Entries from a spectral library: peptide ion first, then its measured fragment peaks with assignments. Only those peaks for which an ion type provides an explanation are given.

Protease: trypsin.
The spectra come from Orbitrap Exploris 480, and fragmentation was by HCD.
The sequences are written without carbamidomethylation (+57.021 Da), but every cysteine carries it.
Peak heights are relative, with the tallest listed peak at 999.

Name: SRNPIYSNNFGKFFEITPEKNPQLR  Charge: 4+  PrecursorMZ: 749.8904
101.0713	318	imm Q
102.0552	304	imm E
120.0810	850	imm F
136.0760	478	imm Y
175.1194	270	y1
358.1845	208	b3
491.2787	813	y8++
513.3149	395	y4
541.7983	234	y9++
568.3236	424	b5
627.3580	428	y5
731.3874	361	b6
736.3994	197	y12++
809.9323	228	y13++
810.4393	379	y13++ isotope
818.4183	159	b7
901.4418	288	b15++
901.9364	509	b15++ isotope
981.5508	999	y8
1008.5038	154	b17++
1046.5077	195	b9
1048.5192	149	b18-NH3++
Conf.: 99%

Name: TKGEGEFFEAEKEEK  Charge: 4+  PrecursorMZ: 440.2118
102.0551	264	imm E
120.0810	999	imm F
129.1025	543	y1-H2O
130.0869	94	y1-NH3
147.1130	196	y1
230.1506	45	b2
258.1470	55	y2-H2O
267.1494	157	y4++
276.1551	76	y2
367.1885	76	y6++
386.1928	59	y9+++
422.7072	112	y7-H2O++
431.7116	84	y7++
473.2389	77	b5
505.2462	266	y8++
533.2963	54	y4
578.7807	146	y9++
602.2738	77	b6
634.3074	40	y10-H2O++
662.3421	42	y5
733.3732	214	y6
862.4122	146	y7
1009.4915	42	y8
Conf.: 99%

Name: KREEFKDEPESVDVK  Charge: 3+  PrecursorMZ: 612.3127
102.0551	137	imm E
120.0809	185	imm F
129.1025	736	y1-H2O
130.0867	158	y1-NH3
147.1130	346	y1
227.1016	52	internal EP
228.1707	52	y2-H2O
246.1813	792	y2
387.2061	151	y7++
409.7300	179	b6++
458.2382	123	b7-H2O++
467.2440	119	b7++
522.7611	60	b8-H2O++
528.2297	126	internal PESVD
531.7647	364	b8++
543.2902	87	b4
547.3120	71	y5
564.2805	104	y10-H2O++
606.3079	114	precursor-H2O+++
606.6420	147	precursor-NH3+++
644.8118	62	b10++
645.3159	64	b10++ isotope
688.3303	65	b11++
690.3591	112	b5
773.4052	353	y7
786.3712	119	b13-H2O++
786.8700	130	b13-NH3++
795.3770	999	b13++
818.4553	75	b6
844.9126	117	b14++
902.4467	64	y8
933.4771	82	b7
1017.4744	131	y9
1062.5265	130	b8
Conf.: 99%